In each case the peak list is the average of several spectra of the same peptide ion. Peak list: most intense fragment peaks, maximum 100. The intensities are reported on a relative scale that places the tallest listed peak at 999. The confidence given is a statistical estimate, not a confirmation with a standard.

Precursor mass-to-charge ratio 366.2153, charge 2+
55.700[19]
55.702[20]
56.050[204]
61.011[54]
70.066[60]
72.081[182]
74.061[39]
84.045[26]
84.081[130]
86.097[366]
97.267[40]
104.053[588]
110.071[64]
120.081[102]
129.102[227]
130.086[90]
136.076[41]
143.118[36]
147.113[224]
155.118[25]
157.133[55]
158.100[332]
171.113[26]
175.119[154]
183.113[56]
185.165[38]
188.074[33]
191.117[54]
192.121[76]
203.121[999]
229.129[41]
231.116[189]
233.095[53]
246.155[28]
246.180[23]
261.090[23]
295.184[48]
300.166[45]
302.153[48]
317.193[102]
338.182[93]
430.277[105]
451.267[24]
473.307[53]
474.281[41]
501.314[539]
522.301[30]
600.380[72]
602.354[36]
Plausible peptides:
#1 MVALAAR	0.99
Chemical formula: C31H58N10O8S; Share of listed intensity explained: 59%; Protein match: Glycerophosphodiester phosphodiesterase, cytoplasmic (ugpQ, P10908)
Fragment annotation: V immonium = 72.081, L/I immonium = 86.097, M immonium = 104.053, internal VA-CO = 143.118, internal VA = 171.113, y1+ = 175.119, a2+ = 203.121, y2-NH3+ = 229.129, b2+ = 231.116, y2+ = 246.155, y3-NH3+ = 300.166, b3+ = 302.153, y3+ = 317.193, y4+ = 430.277, y5+ = 501.314, y6+ = 600.380

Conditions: This sample is of Escherichia coli origin. The fragmentation method was HCD.